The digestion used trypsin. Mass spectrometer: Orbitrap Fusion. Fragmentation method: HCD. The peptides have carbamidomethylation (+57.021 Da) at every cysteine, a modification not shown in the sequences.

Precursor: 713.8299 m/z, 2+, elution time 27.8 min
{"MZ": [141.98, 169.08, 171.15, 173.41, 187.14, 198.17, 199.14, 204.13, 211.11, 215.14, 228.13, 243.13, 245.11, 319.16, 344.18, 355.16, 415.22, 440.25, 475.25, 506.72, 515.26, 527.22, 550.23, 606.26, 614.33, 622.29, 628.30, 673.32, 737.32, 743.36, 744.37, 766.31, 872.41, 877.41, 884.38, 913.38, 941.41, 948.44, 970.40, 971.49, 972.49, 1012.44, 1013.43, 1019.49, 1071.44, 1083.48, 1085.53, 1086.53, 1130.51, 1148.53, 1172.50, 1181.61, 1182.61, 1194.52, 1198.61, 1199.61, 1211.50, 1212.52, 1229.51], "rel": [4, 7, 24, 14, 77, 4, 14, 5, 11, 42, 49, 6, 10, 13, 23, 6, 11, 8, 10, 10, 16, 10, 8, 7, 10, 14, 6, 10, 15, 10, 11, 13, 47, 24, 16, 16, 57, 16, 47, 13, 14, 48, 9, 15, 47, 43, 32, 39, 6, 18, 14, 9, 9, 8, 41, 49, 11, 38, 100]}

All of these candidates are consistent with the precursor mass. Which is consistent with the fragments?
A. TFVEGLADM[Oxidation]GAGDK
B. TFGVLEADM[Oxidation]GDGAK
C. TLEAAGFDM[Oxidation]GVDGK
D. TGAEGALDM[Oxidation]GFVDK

Which one? C, TLEAAGFDM[Oxidation]GVDGK. Matched b and y fragment ions: 1 for A, 0 for B, 14 for C and 0 for D.

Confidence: 0.99
Matched peaks:
y2	204.13
y3	319.16
y5	475.25
y6	622.29
y7	737.32
y8	884.38
y9	941.41
y10	1012.44
y10²⁺	506.72
y11	1083.48
y12	1212.52
b2	215.14
b3	344.18
b4	415.22
y9-CH4SO	877.41
y10-CH4SO	948.44
y11-CH4SO	1019.49
y12-CH4SO	1148.53
y12-H2O	1194.52
a2	187.14